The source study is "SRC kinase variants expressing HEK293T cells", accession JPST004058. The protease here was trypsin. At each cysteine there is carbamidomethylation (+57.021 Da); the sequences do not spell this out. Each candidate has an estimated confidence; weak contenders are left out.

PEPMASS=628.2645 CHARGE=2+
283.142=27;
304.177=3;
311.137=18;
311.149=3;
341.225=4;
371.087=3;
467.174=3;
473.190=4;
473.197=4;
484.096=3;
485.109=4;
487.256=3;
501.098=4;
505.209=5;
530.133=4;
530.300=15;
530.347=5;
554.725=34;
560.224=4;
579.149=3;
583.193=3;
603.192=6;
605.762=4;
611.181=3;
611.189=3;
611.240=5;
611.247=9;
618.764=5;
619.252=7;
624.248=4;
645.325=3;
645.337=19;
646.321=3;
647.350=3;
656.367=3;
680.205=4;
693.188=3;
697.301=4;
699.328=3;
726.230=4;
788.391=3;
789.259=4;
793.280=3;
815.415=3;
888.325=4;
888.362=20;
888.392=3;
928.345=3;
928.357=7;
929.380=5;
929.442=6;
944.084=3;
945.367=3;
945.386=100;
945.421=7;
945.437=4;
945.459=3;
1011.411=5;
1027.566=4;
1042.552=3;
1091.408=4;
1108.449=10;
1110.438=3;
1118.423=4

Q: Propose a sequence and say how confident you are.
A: FYGY(ph)DNLQR (prob. 99%)

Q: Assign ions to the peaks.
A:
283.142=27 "a2";
304.177=3 "none";
311.137=18 "b2";
311.149=3 "none";
341.225=4 "none";
371.087=3 "none";
467.174=3 "none";
473.190=4 "none";
473.197=4 "y7++";
484.096=3 "none";
485.109=4 "none";
487.256=3 "none";
501.098=4 "none";
505.209=5 "none";
530.133=4 "internal GY(ph)DN";
530.300=15 "y4";
530.347=5 "none";
554.725=34 "y8++";
560.224=4 "none";
579.149=3 "internal YGY(ph)D";
583.193=3 "a4";
603.192=6 "none";
605.762=4 "none";
611.181=3 "none";
611.189=3 "b4";
611.240=5 "none";
611.247=9 "none";
618.764=5 "none";
619.252=7 "p-H2O++";
624.248=4 "none";
645.325=3 "none";
645.337=19 "y5";
646.321=3 "none";
647.350=3 "none";
656.367=3 "none";
680.205=4 "none";
693.188=3 "none";
697.301=4 "none";
699.328=3 "none";
726.230=4 "b5";
788.391=3 "none";
789.259=4 "none";
793.280=3 "none";
815.415=3 "none";
888.325=4 "none";
888.362=20 "y6";
888.392=3 "none";
928.345=3 "none";
928.357=7 "y7-NH3";
929.380=5 "none";
929.442=6 "none";
944.084=3 "none";
945.367=3 "none";
945.386=100 "y7";
945.421=7 "none";
945.437=4 "none";
945.459=3 "none";
1011.411=5 "none";
1027.566=4 "none";
1042.552=3 "none";
1091.408=4 "y8-NH3";
1108.449=10 "y8";
1110.438=3 "none";
1118.423=4 "none"

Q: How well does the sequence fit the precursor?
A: Theoretical m/z 628.2608; mass error +5.9 ppm.

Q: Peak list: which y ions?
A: y4, y5, y6, y7 and y8.

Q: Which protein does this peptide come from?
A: Homeobox protein Hox-D8 (HOXD8, P13378), residues 136 to 144.